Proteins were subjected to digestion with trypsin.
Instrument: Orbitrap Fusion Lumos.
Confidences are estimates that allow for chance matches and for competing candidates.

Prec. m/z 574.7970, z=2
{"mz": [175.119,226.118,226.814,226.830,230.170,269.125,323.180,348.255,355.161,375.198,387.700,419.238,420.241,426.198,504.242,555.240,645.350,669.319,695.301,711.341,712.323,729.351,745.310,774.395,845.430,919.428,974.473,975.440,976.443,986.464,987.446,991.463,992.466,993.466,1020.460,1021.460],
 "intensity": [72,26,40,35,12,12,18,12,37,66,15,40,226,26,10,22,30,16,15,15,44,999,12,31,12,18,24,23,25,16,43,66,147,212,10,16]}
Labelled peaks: 175.119 y1 | 375.198 y3 | 504.242 y4 | 729.351 y6 | 420.241 b1 | 645.350 b3 | 774.395 b4 | 845.430 b5 | 974.473 b6 | 711.341 y6-H2O | 712.323 y6-NH3 | 226.118 internal PQ | 355.161 internal PQE | 426.198 internal PQEA | 555.240 internal PQEAE
Proposed peptides:
- [+304.2071]-DPQEAER (confidence 99%)
PTMs: a TMTpro tag on the N-terminus | Chemical formula: C41[13C]7H78N12[15N]2O18 | Explained intensity: 67% | Residues the ladder does not order: P2-Q3